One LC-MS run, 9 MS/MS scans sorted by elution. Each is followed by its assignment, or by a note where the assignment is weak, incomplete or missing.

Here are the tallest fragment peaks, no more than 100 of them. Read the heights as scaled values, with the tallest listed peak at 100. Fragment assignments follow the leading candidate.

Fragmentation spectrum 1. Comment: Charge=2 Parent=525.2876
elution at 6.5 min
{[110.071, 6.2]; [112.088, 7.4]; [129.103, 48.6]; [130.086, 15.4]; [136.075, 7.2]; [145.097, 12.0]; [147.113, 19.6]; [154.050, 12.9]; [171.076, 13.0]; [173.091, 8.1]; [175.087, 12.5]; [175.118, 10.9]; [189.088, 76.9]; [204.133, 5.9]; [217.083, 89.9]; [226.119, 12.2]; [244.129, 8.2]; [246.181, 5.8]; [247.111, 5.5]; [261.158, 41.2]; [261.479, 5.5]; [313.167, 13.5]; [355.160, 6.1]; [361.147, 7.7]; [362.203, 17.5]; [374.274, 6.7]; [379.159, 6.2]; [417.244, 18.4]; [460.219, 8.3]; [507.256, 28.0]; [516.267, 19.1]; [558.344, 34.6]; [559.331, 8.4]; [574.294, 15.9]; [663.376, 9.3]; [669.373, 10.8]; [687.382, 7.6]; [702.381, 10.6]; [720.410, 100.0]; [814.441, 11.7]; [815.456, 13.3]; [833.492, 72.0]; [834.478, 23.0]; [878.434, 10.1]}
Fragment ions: y1-H2O 129.10; y1-NH3 130.09; y1 147.11; a2 189.09; b2 217.08; y2 246.18; y3 374.27; y7²⁺ 417.24; internal-IGSW[Oxidation] 460.22; y4-NH3 559.33; y5 663.38; y6-H2O 702.38; y6 720.41; y7 833.49
ID: SEIGSW[Oxidation]KVK, probability 75%; else another sequence or form, probability 25%
Observed mass: 1048.561 Da

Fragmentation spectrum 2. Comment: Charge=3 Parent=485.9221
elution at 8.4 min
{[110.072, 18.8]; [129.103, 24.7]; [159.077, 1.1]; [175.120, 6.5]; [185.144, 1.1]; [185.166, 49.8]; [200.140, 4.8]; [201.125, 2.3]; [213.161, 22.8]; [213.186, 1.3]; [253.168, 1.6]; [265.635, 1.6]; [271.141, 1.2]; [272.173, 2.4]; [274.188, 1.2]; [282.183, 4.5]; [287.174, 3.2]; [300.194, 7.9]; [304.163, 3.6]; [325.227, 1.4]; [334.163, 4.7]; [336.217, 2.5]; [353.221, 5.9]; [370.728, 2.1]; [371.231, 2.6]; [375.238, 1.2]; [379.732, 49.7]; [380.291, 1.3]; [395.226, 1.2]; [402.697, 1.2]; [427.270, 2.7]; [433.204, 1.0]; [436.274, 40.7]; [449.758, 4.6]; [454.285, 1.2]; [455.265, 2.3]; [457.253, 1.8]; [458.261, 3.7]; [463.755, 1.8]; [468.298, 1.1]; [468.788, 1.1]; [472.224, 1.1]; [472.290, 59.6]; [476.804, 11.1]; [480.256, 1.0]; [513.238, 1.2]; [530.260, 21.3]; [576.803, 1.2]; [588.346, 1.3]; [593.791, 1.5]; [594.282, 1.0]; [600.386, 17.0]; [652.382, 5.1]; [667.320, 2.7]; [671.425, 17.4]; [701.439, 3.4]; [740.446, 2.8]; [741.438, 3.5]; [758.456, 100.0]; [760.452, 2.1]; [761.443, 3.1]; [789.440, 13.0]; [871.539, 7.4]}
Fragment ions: imm H 110.07; y1 175.12; b2-NH3 253.17; y4²⁺ 265.64; y2 304.16; y5²⁺ 334.16; b7²⁺ 395.23; y6²⁺ 402.70; y3 433.20; b8²⁺ 463.76; y4-NH3 513.24; y4 530.26; b10²⁺ 576.80; y10²⁺ 593.79; b6 652.38; y5 667.32; a7 761.44; b7 789.44
ID: LRPVGEHHPEER, probability 99%
Molecular formula: C62H98N22O19
Precursor error: +4.5 ppm
Explained intensity: 16%
Bonds covered: 7 of 11
Observed mass: 1454.744 Da
Specificity: one end was not made by the enzyme
Stretches of unproven order: L1-R2, P3-E6

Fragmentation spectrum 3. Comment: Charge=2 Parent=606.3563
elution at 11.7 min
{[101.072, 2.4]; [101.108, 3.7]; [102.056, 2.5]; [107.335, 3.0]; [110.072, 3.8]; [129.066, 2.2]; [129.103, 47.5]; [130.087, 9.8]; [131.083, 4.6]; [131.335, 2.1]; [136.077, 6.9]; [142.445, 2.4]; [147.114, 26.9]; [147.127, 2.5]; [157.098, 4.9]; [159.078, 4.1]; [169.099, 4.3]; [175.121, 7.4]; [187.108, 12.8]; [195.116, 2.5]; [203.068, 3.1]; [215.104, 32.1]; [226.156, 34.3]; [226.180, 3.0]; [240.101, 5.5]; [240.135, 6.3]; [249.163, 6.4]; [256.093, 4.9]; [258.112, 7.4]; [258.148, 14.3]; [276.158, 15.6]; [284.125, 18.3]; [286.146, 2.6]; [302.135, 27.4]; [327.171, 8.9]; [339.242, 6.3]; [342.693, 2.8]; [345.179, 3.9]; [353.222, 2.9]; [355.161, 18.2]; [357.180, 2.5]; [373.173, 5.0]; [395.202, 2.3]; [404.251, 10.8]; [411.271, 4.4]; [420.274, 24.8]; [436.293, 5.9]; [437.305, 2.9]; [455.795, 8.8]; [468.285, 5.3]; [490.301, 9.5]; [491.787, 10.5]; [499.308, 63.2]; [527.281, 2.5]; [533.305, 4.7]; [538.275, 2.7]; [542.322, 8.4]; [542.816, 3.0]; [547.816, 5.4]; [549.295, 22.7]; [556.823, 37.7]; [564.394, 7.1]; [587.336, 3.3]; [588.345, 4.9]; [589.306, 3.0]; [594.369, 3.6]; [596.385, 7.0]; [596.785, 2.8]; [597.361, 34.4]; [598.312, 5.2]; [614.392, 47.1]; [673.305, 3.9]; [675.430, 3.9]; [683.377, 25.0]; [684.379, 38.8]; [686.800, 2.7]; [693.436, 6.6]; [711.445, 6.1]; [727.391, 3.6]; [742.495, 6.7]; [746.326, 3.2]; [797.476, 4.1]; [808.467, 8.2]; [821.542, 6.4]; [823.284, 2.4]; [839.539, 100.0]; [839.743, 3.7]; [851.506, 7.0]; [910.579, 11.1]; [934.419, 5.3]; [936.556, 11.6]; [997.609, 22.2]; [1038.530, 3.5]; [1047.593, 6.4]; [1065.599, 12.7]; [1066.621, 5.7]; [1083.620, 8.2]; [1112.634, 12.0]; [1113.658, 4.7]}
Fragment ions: imm K 101.11; imm E 102.06; y1-H2O 129.10; y1-NH3 130.09; internal-SA-CO 131.08; y1 147.11; internal-SA 159.08; internal-AP 169.10; a2 187.11; internal-DS 203.07; b2 215.10; internal-PK 226.16; y2-H2O 258.15; y2 276.16; b3-H2O 284.13; b3 302.14; internal-KPI 339.24; a4 345.18; b4-H2O 355.16; b4 373.17; y3 404.25; y7-H2O²⁺ 411.27; y7²⁺ 420.27; internal-PKPI 436.29; y8²⁺ 455.80; internal-PIKE 468.29; y9-H2O²⁺ 490.30; y9²⁺ 499.31; b10²⁺ 533.31; y10-H2O²⁺ 547.82; y10²⁺ 556.82; internal-PKPIK 564.39; y5-H2O 596.39; y5-NH3 597.36; y5 614.39; internal-PKPIKE 693.44; y6 742.50; b8 808.47; y7 839.54; y8 910.58; b9 936.56; y9 997.61; b10-H2O 1047.59; b10 1065.60; y10 1112.63
ID: VDSAPKPIKEK, probability 99%
Molecular formula: C54H94N14O17
Precursor error: +4.9 ppm
Explained intensity: 71%
Bonds covered: 9 of 10
Observed mass: 1210.698 Da
Specificity: one end was not made by the enzyme
Stretches of unproven order: P7-I8

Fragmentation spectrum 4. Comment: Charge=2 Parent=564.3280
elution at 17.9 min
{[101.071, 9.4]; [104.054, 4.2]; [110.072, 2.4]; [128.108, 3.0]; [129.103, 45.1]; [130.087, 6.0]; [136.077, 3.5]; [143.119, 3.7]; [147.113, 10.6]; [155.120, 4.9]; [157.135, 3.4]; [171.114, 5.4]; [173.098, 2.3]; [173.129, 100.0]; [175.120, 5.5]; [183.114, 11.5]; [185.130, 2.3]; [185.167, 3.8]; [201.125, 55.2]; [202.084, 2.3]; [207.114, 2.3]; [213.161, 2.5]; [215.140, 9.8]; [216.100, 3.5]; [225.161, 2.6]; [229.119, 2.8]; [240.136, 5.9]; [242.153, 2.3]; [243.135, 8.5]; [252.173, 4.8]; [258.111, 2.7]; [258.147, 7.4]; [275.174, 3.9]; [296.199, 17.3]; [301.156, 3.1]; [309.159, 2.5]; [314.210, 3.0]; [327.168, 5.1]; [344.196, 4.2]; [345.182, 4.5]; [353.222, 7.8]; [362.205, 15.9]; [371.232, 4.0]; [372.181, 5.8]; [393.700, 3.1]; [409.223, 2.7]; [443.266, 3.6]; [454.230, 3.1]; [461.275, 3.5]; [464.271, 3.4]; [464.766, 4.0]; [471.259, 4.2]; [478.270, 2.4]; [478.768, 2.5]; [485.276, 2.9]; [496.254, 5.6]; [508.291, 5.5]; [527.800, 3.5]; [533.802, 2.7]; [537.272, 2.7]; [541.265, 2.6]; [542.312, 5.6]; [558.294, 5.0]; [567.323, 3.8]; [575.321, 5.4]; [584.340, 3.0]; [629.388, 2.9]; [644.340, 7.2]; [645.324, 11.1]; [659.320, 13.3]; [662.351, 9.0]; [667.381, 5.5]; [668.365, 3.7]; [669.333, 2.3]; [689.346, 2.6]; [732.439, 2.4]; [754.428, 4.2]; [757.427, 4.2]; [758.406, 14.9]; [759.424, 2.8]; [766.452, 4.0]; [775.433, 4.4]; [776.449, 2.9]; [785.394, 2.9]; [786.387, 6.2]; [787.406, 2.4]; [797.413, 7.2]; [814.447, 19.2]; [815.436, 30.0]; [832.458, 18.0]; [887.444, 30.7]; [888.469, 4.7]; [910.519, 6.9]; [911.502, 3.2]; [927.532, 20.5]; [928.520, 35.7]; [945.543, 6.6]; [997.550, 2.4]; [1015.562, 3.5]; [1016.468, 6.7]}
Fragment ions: no ion series assigned
ID: no peptide assigned
Observed mass: 1126.641 Da

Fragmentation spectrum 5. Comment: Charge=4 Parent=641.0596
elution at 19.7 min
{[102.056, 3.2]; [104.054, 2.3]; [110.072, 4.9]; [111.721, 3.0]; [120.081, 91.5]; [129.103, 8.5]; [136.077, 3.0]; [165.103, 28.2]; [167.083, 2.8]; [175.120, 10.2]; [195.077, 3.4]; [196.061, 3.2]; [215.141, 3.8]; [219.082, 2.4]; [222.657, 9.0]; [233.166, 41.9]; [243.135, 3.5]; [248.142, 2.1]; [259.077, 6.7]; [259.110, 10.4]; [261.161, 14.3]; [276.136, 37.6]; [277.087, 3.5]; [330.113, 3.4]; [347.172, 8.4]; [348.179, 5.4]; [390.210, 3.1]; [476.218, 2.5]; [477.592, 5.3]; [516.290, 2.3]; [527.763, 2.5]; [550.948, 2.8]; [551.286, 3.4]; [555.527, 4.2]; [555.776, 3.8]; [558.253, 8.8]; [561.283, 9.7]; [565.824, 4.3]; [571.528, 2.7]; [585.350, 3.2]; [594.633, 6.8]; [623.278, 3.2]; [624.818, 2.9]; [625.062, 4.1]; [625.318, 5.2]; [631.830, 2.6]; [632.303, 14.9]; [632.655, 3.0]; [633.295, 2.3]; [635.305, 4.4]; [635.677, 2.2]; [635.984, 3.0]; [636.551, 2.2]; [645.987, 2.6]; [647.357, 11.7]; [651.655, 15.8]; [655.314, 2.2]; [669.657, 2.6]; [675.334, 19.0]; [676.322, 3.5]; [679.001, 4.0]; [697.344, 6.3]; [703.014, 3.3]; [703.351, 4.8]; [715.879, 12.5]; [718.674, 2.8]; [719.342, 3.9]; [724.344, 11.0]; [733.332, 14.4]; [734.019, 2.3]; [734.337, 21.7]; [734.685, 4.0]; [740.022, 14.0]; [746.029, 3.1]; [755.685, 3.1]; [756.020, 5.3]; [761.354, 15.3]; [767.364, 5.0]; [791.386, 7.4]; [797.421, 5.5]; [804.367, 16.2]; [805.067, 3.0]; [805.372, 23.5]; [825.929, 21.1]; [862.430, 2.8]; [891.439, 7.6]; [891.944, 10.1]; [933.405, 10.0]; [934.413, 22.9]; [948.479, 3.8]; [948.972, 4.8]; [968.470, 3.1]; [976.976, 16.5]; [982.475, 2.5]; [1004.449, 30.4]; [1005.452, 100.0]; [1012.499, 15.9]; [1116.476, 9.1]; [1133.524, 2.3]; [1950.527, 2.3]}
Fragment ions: imm E 102.06; imm M 104.05; imm H 110.07; imm F 120.08; imm Y 136.08; y1 175.12; y3²⁺ 222.66; a2 233.17; b2 261.16; b3 390.21; y11³⁺ 477.59; y8²⁺ 516.29; y13³⁺ 550.95; y13³⁺+i 551.29; y9²⁺ 565.82; y14³⁺ 594.63; y15³⁺ 632.66; p-NH3⁴⁺ 636.55; y10²⁺ 647.36; y16³⁺ 651.66; y17³⁺ 675.33; y11²⁺ 715.88; y18³⁺ 724.34; y19³⁺ 767.36; y12²⁺ 797.42; y20³⁺ 805.07; y13²⁺ 825.93; y14²⁺ 891.44; y14²⁺+i 891.94; y15²⁺ 948.48; y16-NH3²⁺ 968.47; y16²⁺ 976.98; y17²⁺ 1012.50
ID: FLEM[Oxidation]AGNMGYHYVNKTEDIRR at M+1, probability 99%
Molecular formula: C111H170N32O34S2
Explained intensity: 40%
Bonds covered: 15 of 20
Observed mass: 2560.209 Da (M+1 peak)
Stretches of unproven order: N14-D18, I19-R20

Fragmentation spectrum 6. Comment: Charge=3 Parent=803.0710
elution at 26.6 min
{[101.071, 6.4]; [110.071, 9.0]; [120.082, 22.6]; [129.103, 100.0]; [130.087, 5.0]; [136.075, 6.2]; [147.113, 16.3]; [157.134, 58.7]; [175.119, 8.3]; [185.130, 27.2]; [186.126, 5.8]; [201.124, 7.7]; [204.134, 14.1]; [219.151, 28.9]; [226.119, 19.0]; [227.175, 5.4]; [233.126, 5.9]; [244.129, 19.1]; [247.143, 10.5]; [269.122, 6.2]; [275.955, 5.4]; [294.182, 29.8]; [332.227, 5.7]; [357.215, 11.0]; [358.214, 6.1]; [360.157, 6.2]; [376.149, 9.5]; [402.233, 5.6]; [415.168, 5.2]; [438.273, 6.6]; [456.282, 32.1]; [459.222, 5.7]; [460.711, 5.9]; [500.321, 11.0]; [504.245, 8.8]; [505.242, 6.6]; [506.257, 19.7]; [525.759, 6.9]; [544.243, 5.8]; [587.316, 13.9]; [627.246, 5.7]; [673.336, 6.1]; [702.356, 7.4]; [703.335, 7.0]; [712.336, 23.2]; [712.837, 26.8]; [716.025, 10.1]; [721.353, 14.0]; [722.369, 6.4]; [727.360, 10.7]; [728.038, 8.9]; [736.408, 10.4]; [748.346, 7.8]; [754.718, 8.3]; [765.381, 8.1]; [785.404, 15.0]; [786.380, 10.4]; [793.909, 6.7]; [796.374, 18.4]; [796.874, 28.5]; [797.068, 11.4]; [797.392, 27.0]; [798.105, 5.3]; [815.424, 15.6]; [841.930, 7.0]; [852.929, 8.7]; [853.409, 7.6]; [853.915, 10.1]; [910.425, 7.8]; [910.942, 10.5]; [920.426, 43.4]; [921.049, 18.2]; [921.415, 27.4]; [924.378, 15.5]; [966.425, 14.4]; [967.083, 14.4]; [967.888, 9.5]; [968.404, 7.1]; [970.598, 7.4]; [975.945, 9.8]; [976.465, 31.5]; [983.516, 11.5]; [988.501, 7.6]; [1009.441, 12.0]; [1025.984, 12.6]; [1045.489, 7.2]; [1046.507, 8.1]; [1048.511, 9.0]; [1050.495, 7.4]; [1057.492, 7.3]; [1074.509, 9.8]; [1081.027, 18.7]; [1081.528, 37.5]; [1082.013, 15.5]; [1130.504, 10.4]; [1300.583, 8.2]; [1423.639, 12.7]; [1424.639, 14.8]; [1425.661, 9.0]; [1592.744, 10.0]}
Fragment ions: imm F 120.08; y1-H2O 129.10; y1-NH3 130.09; imm Y 136.08; y1 147.11; a2 201.12; y2 294.18; b3 357.22; internal-MDL 360.16; internal-PYD 376.15; b4-H2O 438.27; b4 456.28; y8²⁺ 460.71; internal-PYDK 504.25; y4 506.26; internal-PAPYD 544.24; b5 587.32; internal-PGMEPD 627.25; b6 702.36; y12-H2O²⁺ 703.34; y12²⁺ 712.34; y12²⁺+i 712.84; y6-H2O 748.35; y14²⁺ 796.37; y14²⁺+i 796.87; p-NH3³⁺ 797.07; b7 815.42; y15²⁺ 852.93; y16²⁺ 910.43; y8 920.43; y17²⁺ 975.95; b9 983.52; y9 1048.51; y19-NH3²⁺ 1081.03; y19-NH3²⁺+i 1081.53; y12 1423.64; y12+i 1424.64
ID: LDKVMDLPAPYDKPGMEPDFK at M+1, probability 99%
Molecular formula: C109H168N24O33S2
Explained intensity: 46%
Bonds covered: 11 of 20
Observed mass: 2406.191 Da (M+1 peak)
Stretches of unproven order: L1-K3, P8-A9, P10-D12, P14-E17, P18-D19

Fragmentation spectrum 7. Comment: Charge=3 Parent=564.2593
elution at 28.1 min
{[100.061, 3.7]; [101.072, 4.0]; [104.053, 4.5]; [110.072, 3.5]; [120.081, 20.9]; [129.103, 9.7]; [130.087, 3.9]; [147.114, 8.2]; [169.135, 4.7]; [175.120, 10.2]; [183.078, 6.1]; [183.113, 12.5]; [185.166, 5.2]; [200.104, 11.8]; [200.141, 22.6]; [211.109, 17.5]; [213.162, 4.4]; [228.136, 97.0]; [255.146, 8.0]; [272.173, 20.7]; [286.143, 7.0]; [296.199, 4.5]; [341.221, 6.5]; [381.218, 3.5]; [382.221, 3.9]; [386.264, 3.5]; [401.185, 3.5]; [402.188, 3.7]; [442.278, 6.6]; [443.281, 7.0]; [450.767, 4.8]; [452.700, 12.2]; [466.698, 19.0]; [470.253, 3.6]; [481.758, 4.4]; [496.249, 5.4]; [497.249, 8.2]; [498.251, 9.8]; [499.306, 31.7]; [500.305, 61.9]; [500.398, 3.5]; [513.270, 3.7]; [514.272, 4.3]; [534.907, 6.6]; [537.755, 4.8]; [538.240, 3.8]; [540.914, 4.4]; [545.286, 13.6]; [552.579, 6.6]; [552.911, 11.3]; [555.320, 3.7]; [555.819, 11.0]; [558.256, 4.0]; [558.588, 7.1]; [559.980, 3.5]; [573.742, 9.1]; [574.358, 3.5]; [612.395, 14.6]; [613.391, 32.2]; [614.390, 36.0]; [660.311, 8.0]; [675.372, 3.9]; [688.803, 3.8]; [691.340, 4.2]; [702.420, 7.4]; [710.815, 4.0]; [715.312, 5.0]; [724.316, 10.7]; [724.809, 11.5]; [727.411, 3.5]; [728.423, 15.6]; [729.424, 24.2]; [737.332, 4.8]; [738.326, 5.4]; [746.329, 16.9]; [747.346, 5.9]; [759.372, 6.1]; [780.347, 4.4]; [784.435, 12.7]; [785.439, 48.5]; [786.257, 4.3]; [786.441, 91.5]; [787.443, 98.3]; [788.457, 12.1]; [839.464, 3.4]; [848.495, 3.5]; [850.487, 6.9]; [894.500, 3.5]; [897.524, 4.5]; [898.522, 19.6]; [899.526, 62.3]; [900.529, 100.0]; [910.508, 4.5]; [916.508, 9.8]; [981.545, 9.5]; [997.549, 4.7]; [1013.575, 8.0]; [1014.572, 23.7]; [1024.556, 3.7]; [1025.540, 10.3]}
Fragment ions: imm Q 101.07; imm F 120.08; y1 175.12; b2-NH3 183.08; b2 200.10; b4-NH3 401.19; y4-H2O 470.25; y5 545.29; p-H2O³⁺ 558.26; p-NH3³⁺ 558.59; y6 660.31; y12²⁺ 710.82; y13-H2O²⁺ 737.33; y13²⁺ 746.33; y7 759.37
ID: AQAFTVFEVDGNQAR + a calcium ion in place of two protons (+37.947 Da) (site open), probability 30%; else another sequence or form, probability 70%
Observed mass: 1689.756 Da

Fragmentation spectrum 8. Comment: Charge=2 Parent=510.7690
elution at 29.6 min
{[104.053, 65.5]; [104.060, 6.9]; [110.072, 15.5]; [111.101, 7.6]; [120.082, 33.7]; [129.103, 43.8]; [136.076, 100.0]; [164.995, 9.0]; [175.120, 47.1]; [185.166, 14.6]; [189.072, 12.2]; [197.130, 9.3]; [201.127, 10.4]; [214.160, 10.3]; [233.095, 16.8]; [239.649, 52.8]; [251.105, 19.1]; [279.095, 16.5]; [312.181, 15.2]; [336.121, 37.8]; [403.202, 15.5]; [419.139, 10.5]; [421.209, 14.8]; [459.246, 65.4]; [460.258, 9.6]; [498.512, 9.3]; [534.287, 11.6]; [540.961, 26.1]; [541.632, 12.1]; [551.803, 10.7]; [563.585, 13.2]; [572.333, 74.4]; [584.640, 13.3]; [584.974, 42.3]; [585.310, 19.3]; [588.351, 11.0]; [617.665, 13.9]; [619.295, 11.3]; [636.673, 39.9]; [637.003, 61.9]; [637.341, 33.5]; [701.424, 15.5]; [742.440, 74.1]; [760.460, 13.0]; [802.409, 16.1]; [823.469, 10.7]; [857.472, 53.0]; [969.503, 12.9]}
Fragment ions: imm H 110.07; imm F 120.08; imm Y 136.08; y1 175.12; a2 251.11; b2 279.10; y2 312.18; b3 336.12; y3 459.25; y4 572.33; y6 742.44; y7 857.47
ID: YDGLIFHR, probability 99%
Molecular formula: C48H69N13O12
Precursor error: +4.5 ppm
Explained intensity: 44%
Bonds covered: 7 of 7
Observed mass: 1019.523 Da
Specificity: one end was not made by the enzyme
Stretches of unproven order: none

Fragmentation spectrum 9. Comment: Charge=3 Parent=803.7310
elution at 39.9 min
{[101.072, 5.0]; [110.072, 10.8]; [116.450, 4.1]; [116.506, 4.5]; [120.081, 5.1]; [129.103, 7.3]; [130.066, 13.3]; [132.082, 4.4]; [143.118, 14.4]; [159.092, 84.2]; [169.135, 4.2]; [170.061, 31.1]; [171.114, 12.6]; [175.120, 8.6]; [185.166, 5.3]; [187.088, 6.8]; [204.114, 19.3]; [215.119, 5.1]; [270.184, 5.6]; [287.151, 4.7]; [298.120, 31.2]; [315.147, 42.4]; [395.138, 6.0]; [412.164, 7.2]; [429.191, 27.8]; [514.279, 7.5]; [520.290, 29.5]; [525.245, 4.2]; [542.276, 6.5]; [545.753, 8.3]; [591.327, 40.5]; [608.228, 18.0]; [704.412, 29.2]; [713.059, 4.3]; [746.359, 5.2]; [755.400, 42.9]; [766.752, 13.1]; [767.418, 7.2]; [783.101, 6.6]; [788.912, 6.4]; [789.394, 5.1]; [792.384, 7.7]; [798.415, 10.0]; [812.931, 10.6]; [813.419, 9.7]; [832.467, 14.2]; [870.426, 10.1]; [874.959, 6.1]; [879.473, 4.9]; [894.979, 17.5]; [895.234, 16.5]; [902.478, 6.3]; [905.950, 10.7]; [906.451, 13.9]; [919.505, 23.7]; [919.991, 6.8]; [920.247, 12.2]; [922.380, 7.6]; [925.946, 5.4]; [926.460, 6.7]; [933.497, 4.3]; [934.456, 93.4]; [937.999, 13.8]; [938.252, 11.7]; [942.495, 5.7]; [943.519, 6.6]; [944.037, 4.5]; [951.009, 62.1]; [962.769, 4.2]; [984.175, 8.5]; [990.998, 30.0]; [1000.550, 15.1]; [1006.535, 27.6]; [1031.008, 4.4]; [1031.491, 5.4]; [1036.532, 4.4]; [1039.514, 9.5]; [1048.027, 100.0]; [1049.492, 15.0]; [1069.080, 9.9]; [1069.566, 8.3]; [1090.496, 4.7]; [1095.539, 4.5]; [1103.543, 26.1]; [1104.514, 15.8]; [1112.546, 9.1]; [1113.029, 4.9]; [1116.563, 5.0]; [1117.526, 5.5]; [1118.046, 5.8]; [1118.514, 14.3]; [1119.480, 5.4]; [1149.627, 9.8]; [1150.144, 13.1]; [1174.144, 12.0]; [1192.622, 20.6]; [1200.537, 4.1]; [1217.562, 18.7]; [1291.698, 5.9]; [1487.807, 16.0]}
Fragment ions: imm Q 101.07; imm F 120.08; internal-IG-CO 143.12; imm W 159.09; internal-IG 171.11; y1 175.12; a2 287.15; b2-NH3 298.12; b2 315.15; b3-NH3 412.16; b3 429.19; a4 514.28; y4 520.29; b4-NH3 525.25; b4 542.28; y5 591.33; y6 704.41; y7 832.47; y15²⁺ 870.43; y8-NH3 902.48; y16²⁺ 905.95; y16²⁺+i 906.45; y8 919.51; b8 922.38; y17-NH3²⁺ 925.95; y17²⁺ 934.46; y18²⁺ 991.00; y9 1006.54; y19-NH3²⁺ 1039.51; y19²⁺ 1048.03; y20-NH3²⁺ 1103.54; y10 1192.62; b11-NH3 1200.54; b11 1217.56; y11 1291.70; y13 1487.81
ID: WQNIGADDPVVWSSQIAPFTR with a sodium ion in place of a proton (+21.982 Da); the site is not settled, probability 90%
Observed mass: 2408.171 Da

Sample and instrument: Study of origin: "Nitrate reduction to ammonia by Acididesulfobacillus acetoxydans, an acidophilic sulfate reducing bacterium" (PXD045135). The sample is from Acididesulfobacillus acetoxydans. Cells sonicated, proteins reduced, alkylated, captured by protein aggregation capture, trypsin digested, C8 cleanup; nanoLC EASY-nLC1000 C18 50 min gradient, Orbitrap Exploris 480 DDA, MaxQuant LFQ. Conditions of this sample: strain: DSM 29876; material: cells; medium: anoxic basal medium with glycerol and yeast extract; time: mid-exponential phase; treatment: nitrate as electron acceptor (20 mM nitrate). Peptides were generated by digestion with trypsin. How were the spectra acquired? On Orbitrap Exploris 480, using HCD.